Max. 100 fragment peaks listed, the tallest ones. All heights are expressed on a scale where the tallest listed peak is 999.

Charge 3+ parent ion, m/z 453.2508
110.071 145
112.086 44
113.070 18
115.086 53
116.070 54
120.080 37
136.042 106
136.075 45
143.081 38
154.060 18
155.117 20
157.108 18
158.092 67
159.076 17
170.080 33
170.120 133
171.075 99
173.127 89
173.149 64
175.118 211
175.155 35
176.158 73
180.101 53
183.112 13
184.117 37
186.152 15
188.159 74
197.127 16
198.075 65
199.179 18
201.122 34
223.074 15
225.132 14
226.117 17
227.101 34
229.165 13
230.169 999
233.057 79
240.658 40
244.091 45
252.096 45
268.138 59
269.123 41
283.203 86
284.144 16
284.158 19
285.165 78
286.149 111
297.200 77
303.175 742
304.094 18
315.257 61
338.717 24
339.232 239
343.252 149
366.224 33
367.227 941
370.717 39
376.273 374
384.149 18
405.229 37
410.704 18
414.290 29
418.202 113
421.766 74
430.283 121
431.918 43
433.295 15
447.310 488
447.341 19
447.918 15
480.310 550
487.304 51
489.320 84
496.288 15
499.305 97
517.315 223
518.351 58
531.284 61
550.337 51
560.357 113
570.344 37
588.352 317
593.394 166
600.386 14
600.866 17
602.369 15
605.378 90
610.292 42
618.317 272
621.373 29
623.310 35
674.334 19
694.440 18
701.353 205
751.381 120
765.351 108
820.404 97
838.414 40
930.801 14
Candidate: (+229.16)-HLLM(+15.99)SIDQR
Probability correct: 99%
Alternative assignments: -
Formula: C55[13C]4H101N16[15N]O17S
Calculated mass: 1356.7387 Da
Mass error: -5.9 ppm
Bonds covered: 8 of 8
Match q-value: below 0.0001
Protein's organism: Rattus norvegicus
Measured neutral mass: 1356.731 Da
Order not shown by the fragments: none
Identified fragments:
110.07 → imm(H)
112.09 → imm(R-NH3)
157.11 → y1-H2O
158.09 → y1-NH3
175.12 → y1
184.12 → b1^2
230.17 → tag ion
240.66 → b2^2
285.17 → y2-H2O
286.15 → y2-NH3
297.20 → b3^2
303.18 → y2
339.23 → a1
367.23 → b1
370.72 → b4^2
405.23 → b5-H2O^2
418.20 → y3
431.92 → parent-CH4SO^3
480.31 → b2
531.28 → y4
593.39 → b3
618.32 → y5
701.35 → y6-CH4SO
765.35 → y6

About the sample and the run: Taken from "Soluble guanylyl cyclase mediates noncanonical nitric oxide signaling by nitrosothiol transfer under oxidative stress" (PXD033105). Species listed for the study: Mus musculus and Rattus norvegicus. Digested with trypsin. MS/MS acquired on Q Exactive HF.